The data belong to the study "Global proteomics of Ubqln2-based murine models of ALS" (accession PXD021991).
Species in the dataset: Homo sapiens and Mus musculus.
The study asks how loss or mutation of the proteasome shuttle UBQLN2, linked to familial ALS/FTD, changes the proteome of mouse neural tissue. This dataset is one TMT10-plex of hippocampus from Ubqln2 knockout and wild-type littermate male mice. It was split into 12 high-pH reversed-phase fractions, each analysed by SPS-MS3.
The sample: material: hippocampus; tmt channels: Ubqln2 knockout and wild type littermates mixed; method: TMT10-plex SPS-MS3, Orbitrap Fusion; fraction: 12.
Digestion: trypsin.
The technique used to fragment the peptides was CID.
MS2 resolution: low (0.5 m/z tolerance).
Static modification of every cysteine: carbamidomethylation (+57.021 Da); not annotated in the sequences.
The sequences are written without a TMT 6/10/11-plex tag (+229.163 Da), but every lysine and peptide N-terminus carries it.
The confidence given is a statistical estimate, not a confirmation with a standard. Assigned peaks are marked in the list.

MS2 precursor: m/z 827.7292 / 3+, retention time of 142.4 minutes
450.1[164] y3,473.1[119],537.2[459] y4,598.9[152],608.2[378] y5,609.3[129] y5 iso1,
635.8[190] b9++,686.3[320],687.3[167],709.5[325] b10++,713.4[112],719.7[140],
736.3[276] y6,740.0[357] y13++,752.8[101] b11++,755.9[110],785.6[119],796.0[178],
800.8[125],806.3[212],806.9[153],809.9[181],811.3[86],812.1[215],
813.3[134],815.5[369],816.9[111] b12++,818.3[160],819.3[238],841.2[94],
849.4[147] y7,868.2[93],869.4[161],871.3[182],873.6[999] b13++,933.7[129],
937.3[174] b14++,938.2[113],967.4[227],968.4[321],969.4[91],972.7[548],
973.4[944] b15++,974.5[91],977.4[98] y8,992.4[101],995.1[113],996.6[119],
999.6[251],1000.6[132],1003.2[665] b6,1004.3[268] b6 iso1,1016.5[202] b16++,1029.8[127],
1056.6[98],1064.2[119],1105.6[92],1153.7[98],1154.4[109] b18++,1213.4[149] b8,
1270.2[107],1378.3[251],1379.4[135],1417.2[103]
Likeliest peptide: DCFSTYPLGFSQLQASQM(ox)R (very strong)
Theoretical neutral mass: 2480.1667 Da
Explained intensity: 46%
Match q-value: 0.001
Observed mass: 2480.166 Da